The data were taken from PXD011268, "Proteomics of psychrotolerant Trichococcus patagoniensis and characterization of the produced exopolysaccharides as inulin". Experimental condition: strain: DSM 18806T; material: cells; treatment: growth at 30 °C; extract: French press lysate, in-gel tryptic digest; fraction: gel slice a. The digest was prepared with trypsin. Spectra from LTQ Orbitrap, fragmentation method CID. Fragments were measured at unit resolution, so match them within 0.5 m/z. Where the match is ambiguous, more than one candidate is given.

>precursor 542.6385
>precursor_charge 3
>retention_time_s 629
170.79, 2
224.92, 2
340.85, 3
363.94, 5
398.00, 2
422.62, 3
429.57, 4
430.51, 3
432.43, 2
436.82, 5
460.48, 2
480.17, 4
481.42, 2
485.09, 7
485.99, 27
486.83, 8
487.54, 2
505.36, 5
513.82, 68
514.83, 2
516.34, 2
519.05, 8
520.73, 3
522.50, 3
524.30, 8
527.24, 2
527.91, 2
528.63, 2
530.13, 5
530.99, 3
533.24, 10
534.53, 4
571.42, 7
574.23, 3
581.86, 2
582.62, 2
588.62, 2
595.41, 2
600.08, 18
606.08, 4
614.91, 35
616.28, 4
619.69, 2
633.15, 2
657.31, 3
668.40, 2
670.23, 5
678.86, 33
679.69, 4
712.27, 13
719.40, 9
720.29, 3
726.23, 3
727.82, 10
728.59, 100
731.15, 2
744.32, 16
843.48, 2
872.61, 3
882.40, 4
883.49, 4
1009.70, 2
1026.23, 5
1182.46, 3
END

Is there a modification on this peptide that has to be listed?
None.

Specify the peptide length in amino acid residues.
15 residues long.

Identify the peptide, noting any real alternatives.
1. AVVKSDGPKQENVVR: almost certain

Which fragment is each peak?
170.79 is b(2), 398.00 is b(4), 436.82 is y(7)(2+), 485.99 is y(13)(3+), 513.82 is y(9)(2+), 600.08 is b(6), 614.91 is y(11)(2+), 616.28 is y(5), 657.31 is b(7), 678.86 is y(12)(2+), 719.40 is y(13)-H2O(2+), 728.59 is y(13)(2+), 744.32 is y(6), 882.40 is b(9), 1026.23 is y(9)